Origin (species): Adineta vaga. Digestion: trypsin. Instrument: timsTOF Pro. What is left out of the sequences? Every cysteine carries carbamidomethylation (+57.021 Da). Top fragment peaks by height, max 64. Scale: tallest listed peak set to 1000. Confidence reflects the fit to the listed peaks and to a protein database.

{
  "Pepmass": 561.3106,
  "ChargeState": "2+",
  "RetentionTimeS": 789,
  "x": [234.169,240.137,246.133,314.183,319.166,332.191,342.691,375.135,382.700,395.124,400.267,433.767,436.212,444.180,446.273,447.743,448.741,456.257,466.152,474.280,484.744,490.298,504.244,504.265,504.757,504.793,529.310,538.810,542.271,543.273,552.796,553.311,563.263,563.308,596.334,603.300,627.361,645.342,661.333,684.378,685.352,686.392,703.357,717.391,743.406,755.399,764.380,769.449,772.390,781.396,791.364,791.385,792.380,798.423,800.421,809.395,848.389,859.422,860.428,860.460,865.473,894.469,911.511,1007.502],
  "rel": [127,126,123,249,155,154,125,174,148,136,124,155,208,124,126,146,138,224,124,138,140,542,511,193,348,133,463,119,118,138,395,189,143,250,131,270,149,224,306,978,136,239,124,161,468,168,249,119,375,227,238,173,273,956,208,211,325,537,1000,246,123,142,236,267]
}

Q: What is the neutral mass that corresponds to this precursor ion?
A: 1120.607 Da [(m/z − 1.00728) × 2].

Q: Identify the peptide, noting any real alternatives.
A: [-17.0265]-QVLNGHTLTR, probability 95%

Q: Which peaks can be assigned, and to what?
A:
y5^2 314.183
y6^2 342.691
y8-NH3^2 447.743
y8^2 456.257
y4 490.298
p-NH3^2 552.796
y5 627.361
y6 684.378
y7-NH3 781.396
y7 798.423
y8 911.511

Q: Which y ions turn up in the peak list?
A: y4, y5, y6, y7 and y8.

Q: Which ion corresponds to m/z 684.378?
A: m/z 684.378: y6, the last 6 residues (GHTLTR), charge 1+.